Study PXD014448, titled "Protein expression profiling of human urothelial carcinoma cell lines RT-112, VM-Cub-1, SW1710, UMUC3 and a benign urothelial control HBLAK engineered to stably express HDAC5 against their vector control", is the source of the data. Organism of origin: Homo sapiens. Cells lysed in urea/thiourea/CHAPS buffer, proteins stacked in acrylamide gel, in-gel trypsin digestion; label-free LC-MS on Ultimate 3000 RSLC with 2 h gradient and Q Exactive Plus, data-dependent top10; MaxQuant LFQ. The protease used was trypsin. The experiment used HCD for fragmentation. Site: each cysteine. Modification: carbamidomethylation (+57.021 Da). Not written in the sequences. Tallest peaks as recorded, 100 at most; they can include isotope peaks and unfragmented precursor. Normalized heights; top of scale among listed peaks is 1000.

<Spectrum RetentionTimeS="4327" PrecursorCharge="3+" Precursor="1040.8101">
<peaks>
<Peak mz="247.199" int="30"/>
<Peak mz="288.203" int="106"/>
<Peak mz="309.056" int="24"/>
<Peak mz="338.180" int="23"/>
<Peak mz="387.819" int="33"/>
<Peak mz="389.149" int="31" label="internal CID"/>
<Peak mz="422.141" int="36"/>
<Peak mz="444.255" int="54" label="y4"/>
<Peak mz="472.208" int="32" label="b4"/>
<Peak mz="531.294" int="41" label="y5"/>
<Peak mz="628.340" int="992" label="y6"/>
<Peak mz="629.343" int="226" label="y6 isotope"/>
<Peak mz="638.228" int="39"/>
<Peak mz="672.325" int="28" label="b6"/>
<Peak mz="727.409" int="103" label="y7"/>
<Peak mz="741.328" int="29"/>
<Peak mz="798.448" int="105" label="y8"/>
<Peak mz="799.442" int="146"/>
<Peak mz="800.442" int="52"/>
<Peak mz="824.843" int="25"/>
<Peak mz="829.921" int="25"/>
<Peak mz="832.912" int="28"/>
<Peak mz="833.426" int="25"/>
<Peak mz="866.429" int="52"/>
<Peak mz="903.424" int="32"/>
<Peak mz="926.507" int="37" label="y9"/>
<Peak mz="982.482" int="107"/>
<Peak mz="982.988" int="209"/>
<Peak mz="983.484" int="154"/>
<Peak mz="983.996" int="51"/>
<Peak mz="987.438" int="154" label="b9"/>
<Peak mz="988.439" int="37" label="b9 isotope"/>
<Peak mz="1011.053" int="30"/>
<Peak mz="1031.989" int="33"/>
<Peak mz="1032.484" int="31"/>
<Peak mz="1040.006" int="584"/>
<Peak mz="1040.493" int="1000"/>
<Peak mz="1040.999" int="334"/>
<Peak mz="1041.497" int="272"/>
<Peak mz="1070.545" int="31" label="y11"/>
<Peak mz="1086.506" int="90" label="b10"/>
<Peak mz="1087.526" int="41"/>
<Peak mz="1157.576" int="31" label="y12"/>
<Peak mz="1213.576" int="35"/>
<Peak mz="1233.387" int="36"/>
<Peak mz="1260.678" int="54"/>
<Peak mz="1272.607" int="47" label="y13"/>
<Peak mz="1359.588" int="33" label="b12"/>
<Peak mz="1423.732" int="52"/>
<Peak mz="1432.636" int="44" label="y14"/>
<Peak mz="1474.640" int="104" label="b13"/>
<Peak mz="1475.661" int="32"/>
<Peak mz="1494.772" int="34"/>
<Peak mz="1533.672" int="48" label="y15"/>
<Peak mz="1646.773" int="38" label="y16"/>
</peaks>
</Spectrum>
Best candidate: GREETVAEDVCIDLTCDSGSQAVPSPATR (confidence 99%)
Chemical formula: C125H206N38O51S2
Monoisotopic mass: 3119.4136 Da
Mass error: -1.6 ppm
Explained intensity: 38%
Backbone bonds with an ion: 17 of 28
Protein match: TP53-binding protein 1 (TP53BP1, Q12888)
Protein's organism: Homo sapiens
Measured neutral mass: 3119.408 Da
Residues whose order the peaks leave open: G1-E4, T5-V6, A7-D9, C11-I12, G19-S20, P26-R29